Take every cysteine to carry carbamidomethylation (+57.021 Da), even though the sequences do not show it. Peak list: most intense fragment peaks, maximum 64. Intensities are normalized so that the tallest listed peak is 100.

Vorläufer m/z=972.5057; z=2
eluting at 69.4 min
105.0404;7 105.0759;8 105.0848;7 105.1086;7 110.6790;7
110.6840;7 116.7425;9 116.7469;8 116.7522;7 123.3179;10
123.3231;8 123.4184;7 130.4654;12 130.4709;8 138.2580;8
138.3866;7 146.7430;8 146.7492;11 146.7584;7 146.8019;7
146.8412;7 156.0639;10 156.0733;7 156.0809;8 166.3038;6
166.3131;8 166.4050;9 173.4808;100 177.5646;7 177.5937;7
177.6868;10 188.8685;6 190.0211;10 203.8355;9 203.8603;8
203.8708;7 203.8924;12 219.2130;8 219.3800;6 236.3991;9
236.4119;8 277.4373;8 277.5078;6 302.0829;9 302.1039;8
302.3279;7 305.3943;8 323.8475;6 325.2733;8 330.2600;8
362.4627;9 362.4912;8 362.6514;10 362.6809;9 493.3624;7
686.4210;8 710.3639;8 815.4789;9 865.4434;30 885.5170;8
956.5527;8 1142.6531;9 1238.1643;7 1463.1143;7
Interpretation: LTPICGCSVAAGAGAAAGIVK
Assignment confidence: probable, 90%
Modified residues: only the fixed ones
Elemental formula: C82H142N24O26S2
Intensity explained: 10%
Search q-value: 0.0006
Measured neutral mass: 1942.997 Da
Order taken from the database: L1-T2, P3-C7, S8-V9, A11-A13, G14-K21
Peak labels: {"865.4434": "y19^2+", "1142.6531": "y14", "885.5170": "y11", "956.5527": "y12", "686.4210": "y8"}

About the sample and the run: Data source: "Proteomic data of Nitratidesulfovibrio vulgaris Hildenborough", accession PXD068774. The material is from Nitratidesulfovibrio vulgaris str. Hildenborough. Sample details: strain: Hildenborough DSM 644; material: whole cell pellet; treatment: no sulfamethoxazole; dose: 0 µM; medium: hydrogen, acetate, sulfate; time: day 31, late stationary phase; extract: tryptic digest of crude extract. Peptides were produced with trypsin as the protease. Instrument: Orbitrap Fusion; fragmentation: HCD.